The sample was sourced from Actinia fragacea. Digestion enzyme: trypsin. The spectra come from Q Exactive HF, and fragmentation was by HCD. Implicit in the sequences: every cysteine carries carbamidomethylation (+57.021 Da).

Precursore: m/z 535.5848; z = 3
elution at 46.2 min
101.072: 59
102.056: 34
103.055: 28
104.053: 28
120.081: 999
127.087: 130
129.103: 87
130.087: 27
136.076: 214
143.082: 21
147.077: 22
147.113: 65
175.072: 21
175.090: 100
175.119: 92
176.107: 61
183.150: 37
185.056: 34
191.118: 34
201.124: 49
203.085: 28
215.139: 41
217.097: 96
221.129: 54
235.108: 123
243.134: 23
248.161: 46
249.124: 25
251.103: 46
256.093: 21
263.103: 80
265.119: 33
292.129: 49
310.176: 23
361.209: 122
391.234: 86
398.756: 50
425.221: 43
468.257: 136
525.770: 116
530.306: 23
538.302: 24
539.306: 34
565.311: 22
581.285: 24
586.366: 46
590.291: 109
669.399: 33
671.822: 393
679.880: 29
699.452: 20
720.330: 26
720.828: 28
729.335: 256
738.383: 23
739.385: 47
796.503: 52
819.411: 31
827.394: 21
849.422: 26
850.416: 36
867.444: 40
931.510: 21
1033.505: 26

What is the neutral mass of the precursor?
Subtract 1.00728 from the m/z and multiply the result by 3: 1603.733 Da.

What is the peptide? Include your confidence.
FDYEDVDRYNLR 0.99

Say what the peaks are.
102.056 -> Imm-E; 120.081 -> Imm-F; 136.076 -> Imm-Y; 175.119 -> y_1; 235.108 -> a_2; 263.103 -> b_2; 361.209 -> y_5 2+; 468.257 -> y_7 2+; 525.770 -> y_8 2+; 565.311 -> y_4; 581.285 -> y_9-H2O 2+; 590.291 -> y_9 2+; 671.822 -> y_10 2+; 720.330 -> y_11-H2O 2+; 720.828 -> y_11-NH3 2+; 729.335 -> y_11 2+; 819.411 -> y_6-NH3; 1033.505 -> y_8-NH3